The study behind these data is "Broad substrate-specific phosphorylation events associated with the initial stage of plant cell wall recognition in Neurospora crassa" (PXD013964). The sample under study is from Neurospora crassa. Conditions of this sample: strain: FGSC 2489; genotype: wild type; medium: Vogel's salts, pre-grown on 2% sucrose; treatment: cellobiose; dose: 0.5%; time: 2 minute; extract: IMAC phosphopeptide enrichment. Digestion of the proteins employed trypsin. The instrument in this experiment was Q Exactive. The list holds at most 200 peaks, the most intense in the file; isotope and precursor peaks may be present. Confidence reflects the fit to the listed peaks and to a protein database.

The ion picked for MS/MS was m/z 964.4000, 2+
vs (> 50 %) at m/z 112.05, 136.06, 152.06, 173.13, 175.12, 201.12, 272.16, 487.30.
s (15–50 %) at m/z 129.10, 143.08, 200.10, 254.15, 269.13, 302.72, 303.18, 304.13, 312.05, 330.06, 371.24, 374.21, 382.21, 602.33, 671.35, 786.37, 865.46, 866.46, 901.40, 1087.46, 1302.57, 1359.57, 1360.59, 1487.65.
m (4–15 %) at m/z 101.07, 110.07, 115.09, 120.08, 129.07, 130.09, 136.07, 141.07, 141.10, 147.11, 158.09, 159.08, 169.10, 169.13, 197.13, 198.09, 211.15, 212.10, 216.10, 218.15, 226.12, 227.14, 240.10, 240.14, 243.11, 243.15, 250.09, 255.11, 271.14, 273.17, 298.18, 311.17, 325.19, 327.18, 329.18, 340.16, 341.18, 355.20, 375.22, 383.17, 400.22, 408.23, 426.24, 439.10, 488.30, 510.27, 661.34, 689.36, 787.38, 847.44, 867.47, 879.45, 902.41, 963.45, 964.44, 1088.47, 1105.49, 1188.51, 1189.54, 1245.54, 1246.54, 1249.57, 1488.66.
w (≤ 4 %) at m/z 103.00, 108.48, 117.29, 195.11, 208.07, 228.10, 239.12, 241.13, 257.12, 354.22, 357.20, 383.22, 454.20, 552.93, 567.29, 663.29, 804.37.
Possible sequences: {"SLAAGAGGGTGEDDS[Phospho]DIAQR": "90%"}
Modifications: phosphorylation on S15; Formula: C72H119N24O36P; Error: -5.3 ppm; Protein match: Autophagy-related protein 13 (NCU04840, Q7S6J5); Protein's organism: Neurospora crassa; Neutral mass: 1926.785 Da
Labelled peaks: 101.07 is imm Q; 115.09 is AA-CO internal; 129.07 is AG internal; 141.07 is GT-H2O internal; 143.08 is AA internal; 158.09 is y1-NH3; 159.08 is GT internal; 173.13 is a2; 175.12 is y1; 200.10 is AQ internal; 201.12 is b2; 243.11 is GAGG internal; 254.15 is b3-H2O; 257.12 is AGAG internal; 271.14 is AAGA internal; 272.16 is b3; 303.18 is y2; 325.19 is b4-H2O; 374.21 is y3; 375.22 is y3 13C; 382.21 is b5-H2O; 383.22 is b5-H2O 13C; 400.22 is b5; 487.30 is y4; 488.30 is y4 13C; 510.27 is b7-H2O; 567.29 is b8-H2O; 602.33 is y5; 671.35 is y6-H3PO4; 786.37 is y7-H3PO4; 787.38 is y7-H3PO4 13C; 901.40 is y8-H3PO4; 902.41 is y8-H3PO4 13C; 1087.46 is y10-H3PO4; 1088.47 is y10-H3PO4 13C; 1188.51 is y11-H3PO4; 1245.54 is y12-H3PO4; 1246.54 is y12-H3PO4 13C; 1302.57 is y13-H3PO4; 1359.57 is y14-H3PO4; 1487.65 is y16-H3PO4